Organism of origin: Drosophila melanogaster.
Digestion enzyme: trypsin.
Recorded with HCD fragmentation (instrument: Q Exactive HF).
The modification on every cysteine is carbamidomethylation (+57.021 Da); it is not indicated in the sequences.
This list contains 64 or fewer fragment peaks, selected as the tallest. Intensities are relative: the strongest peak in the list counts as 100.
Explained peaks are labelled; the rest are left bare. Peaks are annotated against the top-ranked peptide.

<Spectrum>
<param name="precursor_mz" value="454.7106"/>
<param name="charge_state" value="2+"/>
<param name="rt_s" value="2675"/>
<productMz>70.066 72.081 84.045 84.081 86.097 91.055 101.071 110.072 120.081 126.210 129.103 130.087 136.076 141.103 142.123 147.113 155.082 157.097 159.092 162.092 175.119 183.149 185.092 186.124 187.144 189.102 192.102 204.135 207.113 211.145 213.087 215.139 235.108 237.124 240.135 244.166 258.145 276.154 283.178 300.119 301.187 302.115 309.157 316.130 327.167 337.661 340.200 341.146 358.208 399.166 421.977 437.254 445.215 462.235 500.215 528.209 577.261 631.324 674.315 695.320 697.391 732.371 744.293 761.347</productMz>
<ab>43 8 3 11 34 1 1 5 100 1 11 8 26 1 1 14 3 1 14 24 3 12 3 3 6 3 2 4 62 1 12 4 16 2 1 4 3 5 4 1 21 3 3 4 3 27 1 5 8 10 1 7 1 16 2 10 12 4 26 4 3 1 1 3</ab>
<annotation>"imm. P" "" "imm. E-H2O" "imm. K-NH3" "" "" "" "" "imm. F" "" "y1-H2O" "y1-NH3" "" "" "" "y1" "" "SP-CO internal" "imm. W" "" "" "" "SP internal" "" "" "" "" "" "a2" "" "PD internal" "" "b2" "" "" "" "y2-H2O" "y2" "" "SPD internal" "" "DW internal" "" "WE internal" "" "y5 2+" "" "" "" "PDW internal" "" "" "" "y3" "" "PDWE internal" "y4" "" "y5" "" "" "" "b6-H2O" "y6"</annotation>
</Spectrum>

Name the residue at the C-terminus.
K (lysine).

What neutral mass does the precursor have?
Using (m/z − 1.00728) × 2, the mass is 907.407 Da.

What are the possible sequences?
1. FSPDWEK - 99%

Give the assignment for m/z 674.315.
The ion observed at m/z 674.315 is y5. It represents the last 5 residues (PDWEK), charge 1+.